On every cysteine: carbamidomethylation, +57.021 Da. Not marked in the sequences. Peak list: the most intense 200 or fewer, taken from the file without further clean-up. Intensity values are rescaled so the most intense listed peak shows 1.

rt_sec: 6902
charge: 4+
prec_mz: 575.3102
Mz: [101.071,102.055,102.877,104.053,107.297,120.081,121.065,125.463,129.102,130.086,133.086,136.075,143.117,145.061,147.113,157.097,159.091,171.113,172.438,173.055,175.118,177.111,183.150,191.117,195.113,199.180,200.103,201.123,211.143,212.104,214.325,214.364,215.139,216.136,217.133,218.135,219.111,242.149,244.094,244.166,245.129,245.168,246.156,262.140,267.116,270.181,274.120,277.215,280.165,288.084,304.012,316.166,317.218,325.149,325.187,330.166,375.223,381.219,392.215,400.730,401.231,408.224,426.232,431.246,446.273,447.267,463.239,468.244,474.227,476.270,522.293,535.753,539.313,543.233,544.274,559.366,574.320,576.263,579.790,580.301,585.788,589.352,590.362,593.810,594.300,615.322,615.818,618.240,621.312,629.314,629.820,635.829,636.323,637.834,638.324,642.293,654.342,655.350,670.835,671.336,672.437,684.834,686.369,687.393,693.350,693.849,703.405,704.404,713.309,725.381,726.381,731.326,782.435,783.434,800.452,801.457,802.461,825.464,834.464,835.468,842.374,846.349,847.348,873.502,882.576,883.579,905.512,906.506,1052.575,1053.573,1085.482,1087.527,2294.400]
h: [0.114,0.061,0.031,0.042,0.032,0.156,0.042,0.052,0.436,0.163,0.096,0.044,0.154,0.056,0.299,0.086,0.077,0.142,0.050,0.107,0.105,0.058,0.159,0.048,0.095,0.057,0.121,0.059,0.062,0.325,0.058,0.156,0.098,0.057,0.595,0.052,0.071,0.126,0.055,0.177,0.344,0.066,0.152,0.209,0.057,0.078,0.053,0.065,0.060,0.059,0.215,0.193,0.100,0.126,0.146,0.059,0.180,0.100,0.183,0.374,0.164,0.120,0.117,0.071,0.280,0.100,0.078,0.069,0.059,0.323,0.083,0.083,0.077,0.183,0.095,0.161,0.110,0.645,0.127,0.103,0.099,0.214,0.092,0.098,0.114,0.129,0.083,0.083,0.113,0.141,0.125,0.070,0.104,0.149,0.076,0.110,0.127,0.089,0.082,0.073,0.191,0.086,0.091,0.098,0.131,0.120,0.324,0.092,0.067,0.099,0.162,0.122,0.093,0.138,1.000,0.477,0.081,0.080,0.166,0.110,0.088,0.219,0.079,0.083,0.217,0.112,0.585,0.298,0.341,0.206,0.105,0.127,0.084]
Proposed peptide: N(deam)GDSKDLDKLVAQLPNLTLDK (almost certain, 98%)
Calculated monoisotopic mass: 2297.2115 Da
Matched intensity: 38%
Backbone bonds with an ion: 16 of 20
Labelled peaks: 101.071 Q immonium; 129.102 y1-H2O; 130.086 y1-NH3; 145.061 a2; 147.113 y1; 173.055 b2; 262.140 y2; 288.084 b3; 325.187 int. LPN; 330.166 int. TLD; 375.223 y3; 392.215 y7-NH3^2; 400.730 y7^2; 401.231 y7^2 iso1; 426.232 int. PNLT; 476.270 y4; 535.753 b10-NH3^2; 544.274 b10^2; 589.352 y5; 593.810 b11^2; 618.240 b6; 629.314 b12^2; 629.820 b12^2 iso1; 654.342 int. PNLTLD; 655.350 int. PNLTLD iso1; 684.834 b13-NH3^2; 686.369 y6-NH3; 693.350 b13^2; 693.849 b13^2 iso1; 703.405 y6; 704.404 y6 iso1; 713.309 b7-H2O; 731.326 b7; 782.435 y7-H2O; 783.434 y7-NH3; 800.452 y7; 801.457 y7 iso1; 802.461 y7 iso2; 846.349 b8; 847.348 b8 iso1; 1087.527 b10

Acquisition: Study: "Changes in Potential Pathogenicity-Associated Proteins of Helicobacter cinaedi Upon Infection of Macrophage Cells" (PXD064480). In terms of species, the sample is from Helicobacter cinaedi CCUG 18818 = ATCC BAA-847. Experimental condition: strain: ATCC BAA-847. The sample was digested using trypsin. Analysis was carried out on Q Exactive HF.